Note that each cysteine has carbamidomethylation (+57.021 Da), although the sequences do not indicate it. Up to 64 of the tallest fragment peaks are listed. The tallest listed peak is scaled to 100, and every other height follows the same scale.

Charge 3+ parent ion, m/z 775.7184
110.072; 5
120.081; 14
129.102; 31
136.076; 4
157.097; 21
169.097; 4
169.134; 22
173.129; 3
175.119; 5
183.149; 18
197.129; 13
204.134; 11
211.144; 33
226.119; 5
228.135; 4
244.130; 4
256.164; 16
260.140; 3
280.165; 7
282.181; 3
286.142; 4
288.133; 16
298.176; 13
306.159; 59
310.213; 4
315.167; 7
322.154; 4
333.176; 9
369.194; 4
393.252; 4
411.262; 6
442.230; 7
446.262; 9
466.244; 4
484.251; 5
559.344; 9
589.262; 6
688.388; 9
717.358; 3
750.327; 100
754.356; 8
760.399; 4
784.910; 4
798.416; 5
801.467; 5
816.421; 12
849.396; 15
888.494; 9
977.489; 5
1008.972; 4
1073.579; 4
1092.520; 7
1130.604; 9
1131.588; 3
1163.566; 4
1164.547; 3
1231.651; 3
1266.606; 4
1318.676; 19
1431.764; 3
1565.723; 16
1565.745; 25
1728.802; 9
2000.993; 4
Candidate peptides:
  LPVTWYPASFADKVPMTDMR [0.99]
Elemental formula: C107H161N25O29S2
Calculated mass: 2324.1333 Da
Intensity explained: 59%
Taxon: Brachypodium distachyon
Precursor neutral mass: 2324.133 Da
Residues the ladder does not order: L1-P2, P7-A11, P15-D18
Peak assignments: [(120.08, "imm(F)"), (136.08, "imm(Y)"), (169.10, "internal-PA"), (169.13, "internal-PV-CO"), (175.12, "y1"), (183.15, "a2"), (197.13, "internal-PV"), (211.14, "b2"), (244.13, "internal-DK"), (260.14, "internal-TW-CO"), (280.17, "internal-PVT-H2O"), (288.13, "internal-TW"), (298.18, "internal-PVT"), (306.16, "y2"), (310.21, "b3"), (315.17, "internal-ADK"), (393.25, "b4-H2O"), (411.26, "b4"), (589.26, "internal-PASFAD"), (750.33, "y6"), (760.40, "b6"), (849.40, "y7"), (977.49, "y8"), (1092.52, "y9"), (1565.75, "y14"), (1728.80, "y15")]

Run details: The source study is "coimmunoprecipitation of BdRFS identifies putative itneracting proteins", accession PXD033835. The sample is from Brachypodium distachyon. The sample: material: leaf; health: healthy; extract: co-immunoprecipitation eluate, in-gel trypsin digest. Digest: trypsin. The measurements were made on Q Exactive HF. Multiply charged fragments may be listed at their singly charged m/z, since the data were charge-deconvoluted.